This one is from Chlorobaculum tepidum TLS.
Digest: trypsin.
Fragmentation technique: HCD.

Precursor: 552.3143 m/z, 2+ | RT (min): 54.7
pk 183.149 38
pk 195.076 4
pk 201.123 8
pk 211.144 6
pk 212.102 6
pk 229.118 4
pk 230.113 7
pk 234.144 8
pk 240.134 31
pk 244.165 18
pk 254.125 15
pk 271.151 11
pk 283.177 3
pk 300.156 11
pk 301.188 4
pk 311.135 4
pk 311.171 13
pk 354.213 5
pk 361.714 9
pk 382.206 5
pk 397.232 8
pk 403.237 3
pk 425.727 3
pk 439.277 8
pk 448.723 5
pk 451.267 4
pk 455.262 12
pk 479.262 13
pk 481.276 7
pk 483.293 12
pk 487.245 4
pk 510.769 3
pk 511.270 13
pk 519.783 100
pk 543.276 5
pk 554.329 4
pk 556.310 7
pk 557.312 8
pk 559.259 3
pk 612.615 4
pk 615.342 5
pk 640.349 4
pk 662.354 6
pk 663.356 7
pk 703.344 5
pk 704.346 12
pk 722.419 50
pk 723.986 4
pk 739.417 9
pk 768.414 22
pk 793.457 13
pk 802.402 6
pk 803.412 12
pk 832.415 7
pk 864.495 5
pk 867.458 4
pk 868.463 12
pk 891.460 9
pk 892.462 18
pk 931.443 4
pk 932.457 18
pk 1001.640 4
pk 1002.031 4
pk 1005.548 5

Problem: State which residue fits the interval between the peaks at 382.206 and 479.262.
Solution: The separation is 97.056, consistent with proline (P) at residue mass 97.053.

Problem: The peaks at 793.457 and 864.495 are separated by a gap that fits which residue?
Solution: A difference of 71.038 is observed; it matches alanine (A), residue mass 71.037.

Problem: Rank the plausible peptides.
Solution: AAPAAPAAPAAPK [99%]

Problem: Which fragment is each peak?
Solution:
ion	m/z
y8+	722.419
b3+	240.134
y2+	244.165
b6+	479.262
y9+	793.457
b4+	311.171
y5+	483.293
y8++	361.714
y9++	397.232
y11++	481.276
b5+	382.206
a5+	354.213
y10+	864.495
y6+	554.329
a6+	451.267
a4+	283.177

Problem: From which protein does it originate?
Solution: Chlorosome envelope protein H (csmH, H2VFJ1), residues 194 to 206.

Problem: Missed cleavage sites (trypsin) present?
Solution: None present.

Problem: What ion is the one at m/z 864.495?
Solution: The m/z 864.495 peak is y10+, meaning the last 10 residues (AAPAAPAAPK), charge 1+.